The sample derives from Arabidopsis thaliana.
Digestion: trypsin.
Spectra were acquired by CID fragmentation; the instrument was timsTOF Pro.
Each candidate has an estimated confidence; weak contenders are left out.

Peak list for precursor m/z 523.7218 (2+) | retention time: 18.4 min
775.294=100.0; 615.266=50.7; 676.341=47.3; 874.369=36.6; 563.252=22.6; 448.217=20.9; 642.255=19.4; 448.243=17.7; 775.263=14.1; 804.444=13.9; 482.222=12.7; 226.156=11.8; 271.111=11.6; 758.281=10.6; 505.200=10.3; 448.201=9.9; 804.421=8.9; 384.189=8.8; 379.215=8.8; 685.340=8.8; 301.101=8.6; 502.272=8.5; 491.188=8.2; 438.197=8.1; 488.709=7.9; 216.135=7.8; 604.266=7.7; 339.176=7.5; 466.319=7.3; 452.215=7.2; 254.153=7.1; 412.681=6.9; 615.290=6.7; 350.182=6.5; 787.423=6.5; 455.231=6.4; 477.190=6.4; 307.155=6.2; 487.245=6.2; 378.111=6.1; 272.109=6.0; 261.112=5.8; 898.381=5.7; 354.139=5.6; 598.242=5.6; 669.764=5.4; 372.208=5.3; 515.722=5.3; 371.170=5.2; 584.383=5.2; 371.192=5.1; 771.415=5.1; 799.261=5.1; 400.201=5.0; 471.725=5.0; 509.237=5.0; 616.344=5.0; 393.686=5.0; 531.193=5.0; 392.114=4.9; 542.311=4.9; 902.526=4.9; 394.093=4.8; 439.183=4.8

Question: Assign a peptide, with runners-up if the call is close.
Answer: ATVC[Carbamidomethyl]C[Carbamidomethyl]ALHD (high, 99%)

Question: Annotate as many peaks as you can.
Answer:
- b3-H2O, 254.153
- y2, 271.111
- y3, 384.189
- internal C[Carbamidomethyl]C[Carbamidomethyl]A, 392.114
- b8-H2O++, 448.201
- y4, 455.231
- internal C[Carbamidomethyl]ALH, 482.222
- internal C[Carbamidomethyl]C[Carbamidomethyl]AL, 505.200
- y5, 615.266
- y6, 775.294
- y7, 874.369